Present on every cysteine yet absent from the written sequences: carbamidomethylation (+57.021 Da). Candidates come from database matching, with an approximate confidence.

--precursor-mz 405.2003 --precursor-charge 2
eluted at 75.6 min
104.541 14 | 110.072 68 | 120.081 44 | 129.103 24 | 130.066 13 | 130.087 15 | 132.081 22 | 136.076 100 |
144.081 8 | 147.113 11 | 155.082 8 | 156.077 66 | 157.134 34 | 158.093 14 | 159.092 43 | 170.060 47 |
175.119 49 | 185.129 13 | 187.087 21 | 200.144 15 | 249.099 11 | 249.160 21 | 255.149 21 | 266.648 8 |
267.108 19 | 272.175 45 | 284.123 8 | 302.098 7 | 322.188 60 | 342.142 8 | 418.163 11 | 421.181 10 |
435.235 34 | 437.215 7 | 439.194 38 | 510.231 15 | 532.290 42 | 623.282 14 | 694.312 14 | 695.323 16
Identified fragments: 156.077 -> y(1); 342.142 -> y(3); 439.194 -> y(4); 510.231 -> y(5); 267.108 -> y(2)-18; 421.181 -> y(4)-18; 272.175 -> a(2); 284.123 -> internal PGE; 110.072 -> immonium H; 159.092 -> immonium W
Candidates: {"WIAPGEH": "98%"}
PTMs: none | Molecular formula: C38H52N10O10 | Monoisotopic mass: 808.3868 Da | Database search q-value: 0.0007 | Protein: Cytokinin riboside 5'-monophosphate phosphoribohydrolase (L490_5104, A0ABR4RGP3) | Species: Bordetella bronchiseptica | Precursor neutral mass: 808.386 Da | Residues whose order the peaks leave open: W1-I2, G5-E6

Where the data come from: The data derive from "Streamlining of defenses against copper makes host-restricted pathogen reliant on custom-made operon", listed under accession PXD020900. The sample was obtained from Bordetella bronchiseptica. Conditions of this sample: material: cells; medium: Stainer-Scholte medium. Proteolysis was carried out with trypsin. Data acquired on Q Exactive.